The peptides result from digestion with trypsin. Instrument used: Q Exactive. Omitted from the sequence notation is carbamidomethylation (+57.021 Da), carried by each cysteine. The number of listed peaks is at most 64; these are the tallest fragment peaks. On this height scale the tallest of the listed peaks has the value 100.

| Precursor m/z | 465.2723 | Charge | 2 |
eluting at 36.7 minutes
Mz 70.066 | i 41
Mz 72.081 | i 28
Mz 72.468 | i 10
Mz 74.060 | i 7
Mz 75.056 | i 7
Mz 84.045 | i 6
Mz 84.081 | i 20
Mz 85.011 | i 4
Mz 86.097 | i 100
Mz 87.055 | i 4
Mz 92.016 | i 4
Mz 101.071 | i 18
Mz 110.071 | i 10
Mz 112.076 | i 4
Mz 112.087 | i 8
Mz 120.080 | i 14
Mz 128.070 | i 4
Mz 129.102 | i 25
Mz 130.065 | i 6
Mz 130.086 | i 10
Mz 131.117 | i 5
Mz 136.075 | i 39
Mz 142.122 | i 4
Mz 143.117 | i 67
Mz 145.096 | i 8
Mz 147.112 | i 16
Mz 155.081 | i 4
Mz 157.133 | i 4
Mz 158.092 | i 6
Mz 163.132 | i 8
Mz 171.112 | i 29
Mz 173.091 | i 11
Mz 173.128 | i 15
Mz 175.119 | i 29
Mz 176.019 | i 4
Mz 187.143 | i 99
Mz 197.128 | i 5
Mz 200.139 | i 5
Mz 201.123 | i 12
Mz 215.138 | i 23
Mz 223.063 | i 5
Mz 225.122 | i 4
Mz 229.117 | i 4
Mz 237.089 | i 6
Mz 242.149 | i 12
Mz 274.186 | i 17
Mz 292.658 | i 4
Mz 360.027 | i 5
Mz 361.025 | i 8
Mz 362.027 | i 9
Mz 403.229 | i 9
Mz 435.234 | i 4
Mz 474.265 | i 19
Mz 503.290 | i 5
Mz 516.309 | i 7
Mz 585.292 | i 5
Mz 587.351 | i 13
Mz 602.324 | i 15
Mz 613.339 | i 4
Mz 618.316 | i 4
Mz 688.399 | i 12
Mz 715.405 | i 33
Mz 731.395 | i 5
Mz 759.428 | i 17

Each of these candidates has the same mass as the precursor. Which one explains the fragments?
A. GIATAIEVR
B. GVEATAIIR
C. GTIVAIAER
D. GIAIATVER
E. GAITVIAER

The answer is A. Ion types: b and y; matched: 9 for A, 1 for B, 1 for C, 6 for D and 4 for E.

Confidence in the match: confident
Fragment matches: 72.081 -> imm V; 74.060 -> imm T; 84.045 -> imm E-H2O; 86.097 -> imm L/I; 112.087 -> imm R-NH3; 143.117 -> a2; 158.092 -> y1-NH3; 171.112 -> b2; 175.119 -> y1; 242.149 -> b3; 274.186 -> y2; 403.229 -> y3; 516.309 -> y4; 587.351 -> y5; 688.399 -> y6; 759.428 -> y7